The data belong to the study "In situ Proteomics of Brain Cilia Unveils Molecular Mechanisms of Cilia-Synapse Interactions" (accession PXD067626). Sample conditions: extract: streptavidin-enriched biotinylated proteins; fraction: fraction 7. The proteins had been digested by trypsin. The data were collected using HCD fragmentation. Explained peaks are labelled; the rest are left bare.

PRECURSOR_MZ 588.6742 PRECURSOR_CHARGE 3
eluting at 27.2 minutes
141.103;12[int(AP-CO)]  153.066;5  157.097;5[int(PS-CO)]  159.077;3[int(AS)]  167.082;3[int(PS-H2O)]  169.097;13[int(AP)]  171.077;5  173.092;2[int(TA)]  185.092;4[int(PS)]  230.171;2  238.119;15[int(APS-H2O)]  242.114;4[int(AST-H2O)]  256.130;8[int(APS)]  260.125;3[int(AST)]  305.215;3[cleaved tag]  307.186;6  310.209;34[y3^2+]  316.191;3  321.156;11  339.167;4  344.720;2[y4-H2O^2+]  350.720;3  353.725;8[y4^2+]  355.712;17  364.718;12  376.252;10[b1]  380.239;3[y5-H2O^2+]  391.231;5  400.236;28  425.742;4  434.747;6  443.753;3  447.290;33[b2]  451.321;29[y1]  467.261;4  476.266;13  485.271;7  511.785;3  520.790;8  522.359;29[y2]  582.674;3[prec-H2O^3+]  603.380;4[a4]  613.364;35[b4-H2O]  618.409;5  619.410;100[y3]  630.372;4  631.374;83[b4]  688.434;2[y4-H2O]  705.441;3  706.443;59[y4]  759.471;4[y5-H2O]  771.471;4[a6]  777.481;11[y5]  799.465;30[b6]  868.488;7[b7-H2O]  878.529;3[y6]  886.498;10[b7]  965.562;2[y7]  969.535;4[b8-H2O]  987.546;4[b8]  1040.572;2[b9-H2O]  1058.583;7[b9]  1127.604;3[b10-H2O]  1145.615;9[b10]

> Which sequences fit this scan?
(+304.21)-AAPSPASTASPAK(+304.21)
P(correct): 0.99

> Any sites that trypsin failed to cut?
No, none.

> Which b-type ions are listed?
b1, b2, b4, b6, b7, b8, b9 and b10.

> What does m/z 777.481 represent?
m/z 777.481 is identified as y5, representing the last 5 residues (ASPAK), charge 1+.